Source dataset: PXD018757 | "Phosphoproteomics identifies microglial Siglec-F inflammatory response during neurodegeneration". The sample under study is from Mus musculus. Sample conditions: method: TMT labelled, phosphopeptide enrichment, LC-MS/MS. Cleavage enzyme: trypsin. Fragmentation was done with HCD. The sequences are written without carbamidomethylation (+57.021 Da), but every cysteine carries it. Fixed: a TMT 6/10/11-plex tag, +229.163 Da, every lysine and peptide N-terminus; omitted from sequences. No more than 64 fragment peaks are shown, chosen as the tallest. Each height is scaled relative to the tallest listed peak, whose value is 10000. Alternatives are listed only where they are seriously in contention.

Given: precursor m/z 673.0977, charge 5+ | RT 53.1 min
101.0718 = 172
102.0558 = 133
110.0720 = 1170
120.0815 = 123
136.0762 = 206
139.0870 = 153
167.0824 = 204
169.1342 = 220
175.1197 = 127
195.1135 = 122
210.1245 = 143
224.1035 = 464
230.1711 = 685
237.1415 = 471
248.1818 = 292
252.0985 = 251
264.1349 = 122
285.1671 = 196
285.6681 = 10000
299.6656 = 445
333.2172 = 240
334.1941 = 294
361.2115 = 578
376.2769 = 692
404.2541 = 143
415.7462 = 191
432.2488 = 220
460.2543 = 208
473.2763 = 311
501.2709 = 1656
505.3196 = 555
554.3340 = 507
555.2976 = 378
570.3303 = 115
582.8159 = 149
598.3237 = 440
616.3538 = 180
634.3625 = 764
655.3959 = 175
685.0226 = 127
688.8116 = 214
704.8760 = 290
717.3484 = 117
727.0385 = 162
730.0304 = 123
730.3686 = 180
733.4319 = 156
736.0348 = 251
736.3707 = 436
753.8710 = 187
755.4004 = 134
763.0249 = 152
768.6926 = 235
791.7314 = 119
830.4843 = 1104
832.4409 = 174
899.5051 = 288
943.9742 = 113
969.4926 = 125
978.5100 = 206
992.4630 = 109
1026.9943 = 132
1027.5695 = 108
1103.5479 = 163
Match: MAS[Phospho]PPPS[Phospho]GPPS[Phospho]AAHTPFHQS[Phospho]PVEEK
Estimated confidence: 0.70
Runners-up: MAS[Phospho]PPPS[Phospho]GPPSAAHT[Phospho]PFHQS[Phospho]PVEEK - 0.20
From protein: Microtubule-associated protein 1A (Map1a, Q9QYR6); Position in protein: 989-1013; Species: Mus musculus; Observed mass: 3360.452 Da
Fragment annotation for the leading candidate:
b3-98	501.27
imm(H)	110.07
y5	830.48
y3	634.36
y1	376.28
intact tag	230.17
b1	361.21
y2	505.32
b4-98	598.32
y10-98^2+	704.88
y6-98	899.51
a1	333.22
b2	432.25
y5^2+	415.75
y10^2+	753.87
y3-18	616.35
imm(Q)	101.07
y4	733.43
y8-98^2+	582.82
a2	404.25
y11-98^2+	755.40
imm(E)	102.06
y16-98^2+	1026.99
imm(F)	120.08
y7-98	1027.57